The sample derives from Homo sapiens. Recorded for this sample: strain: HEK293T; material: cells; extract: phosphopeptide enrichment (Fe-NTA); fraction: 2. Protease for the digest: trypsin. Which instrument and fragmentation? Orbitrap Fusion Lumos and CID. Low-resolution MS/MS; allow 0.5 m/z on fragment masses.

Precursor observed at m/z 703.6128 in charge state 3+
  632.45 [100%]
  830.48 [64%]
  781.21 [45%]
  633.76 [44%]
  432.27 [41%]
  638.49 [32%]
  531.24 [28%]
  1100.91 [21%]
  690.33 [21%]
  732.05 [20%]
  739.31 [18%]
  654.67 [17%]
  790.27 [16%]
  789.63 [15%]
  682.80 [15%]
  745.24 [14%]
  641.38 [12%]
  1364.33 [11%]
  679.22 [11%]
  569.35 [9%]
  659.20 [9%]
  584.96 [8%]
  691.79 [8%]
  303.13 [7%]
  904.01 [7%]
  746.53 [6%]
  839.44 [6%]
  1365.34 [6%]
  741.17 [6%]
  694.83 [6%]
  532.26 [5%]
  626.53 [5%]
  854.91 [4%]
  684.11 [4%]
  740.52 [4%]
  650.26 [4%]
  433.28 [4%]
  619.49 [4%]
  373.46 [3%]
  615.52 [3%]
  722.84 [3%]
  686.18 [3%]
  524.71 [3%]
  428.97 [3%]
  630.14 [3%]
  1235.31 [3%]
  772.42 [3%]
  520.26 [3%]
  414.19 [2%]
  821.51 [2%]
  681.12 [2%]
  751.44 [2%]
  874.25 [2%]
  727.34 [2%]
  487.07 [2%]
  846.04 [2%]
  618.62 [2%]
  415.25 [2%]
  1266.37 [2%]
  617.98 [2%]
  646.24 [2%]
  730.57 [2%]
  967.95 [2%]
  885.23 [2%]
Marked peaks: {"y5": 632.45, "b11-18^2": 830.48, "b10-18^2": 781.21, "b8-98^2": 633.76, "y3": 432.27, "y4": 531.24, "b9-98^2": 690.33, "b9^2": 739.31, "b10^2": 789.63, "b8^2": 682.80, "y6": 745.24, "b8": 1364.33, "b7-98^2": 569.35, "y2": 303.13, "b12^2": 904.01, "b11^2": 839.44, "b8 iso1": 1365.34, "y4 iso1": 532.26, "b12-98^2": 854.91, "y3 iso1": 433.28, "b7": 1235.31, "y3-18": 414.19, "y7": 874.25, "y6-18": 727.34, "b8-98": 1266.37}
Candidates, best first:
- [TMT6plex]-YYS[Phospho]DS[Phospho]DDELTVEQR: 35%
- [TMT6plex]-Y[Phospho]YSDS[Phospho]DDELTVEQR: 35%
- [TMT6plex]-YY[Phospho]SDS[Phospho]DDELTVEQR: 10%
- [TMT6plex]-Y[Phospho]YS[Phospho]DSDDELTVEQR: 10%
Localization is not certain.
Taxon: Homo sapiens
Measured neutral mass: 2107.817 Da